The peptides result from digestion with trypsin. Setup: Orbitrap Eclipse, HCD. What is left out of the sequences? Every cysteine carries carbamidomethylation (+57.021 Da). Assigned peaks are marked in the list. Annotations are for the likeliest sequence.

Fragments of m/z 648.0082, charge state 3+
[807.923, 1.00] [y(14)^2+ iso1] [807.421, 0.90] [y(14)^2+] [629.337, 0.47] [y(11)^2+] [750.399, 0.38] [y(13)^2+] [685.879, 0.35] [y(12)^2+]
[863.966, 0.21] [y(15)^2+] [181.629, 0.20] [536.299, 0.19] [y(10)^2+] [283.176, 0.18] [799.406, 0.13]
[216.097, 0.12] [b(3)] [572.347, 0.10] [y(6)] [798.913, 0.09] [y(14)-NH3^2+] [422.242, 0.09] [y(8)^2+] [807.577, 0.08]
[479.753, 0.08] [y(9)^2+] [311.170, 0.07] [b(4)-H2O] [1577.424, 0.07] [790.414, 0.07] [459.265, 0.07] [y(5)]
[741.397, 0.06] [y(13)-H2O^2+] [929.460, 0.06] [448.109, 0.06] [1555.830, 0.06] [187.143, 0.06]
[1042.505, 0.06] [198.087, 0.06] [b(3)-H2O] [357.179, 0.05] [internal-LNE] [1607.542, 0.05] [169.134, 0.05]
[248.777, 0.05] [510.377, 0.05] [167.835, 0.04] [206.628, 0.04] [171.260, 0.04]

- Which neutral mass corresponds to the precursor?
  The m/z less the proton mass (1.00728), all multiplied by 3, is 1941.003 Da.

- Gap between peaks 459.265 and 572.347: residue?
  The match is leucine or isoleucine (L/I): gap 113.082, residue mass 113.084.

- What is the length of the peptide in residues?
  The peptide is 18 residues long.

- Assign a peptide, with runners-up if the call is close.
  GGTLNELWLDRDLGIGGR
How sure: 0.99

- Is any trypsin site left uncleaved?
  The count is 1, after R11.

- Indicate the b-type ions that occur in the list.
  b3.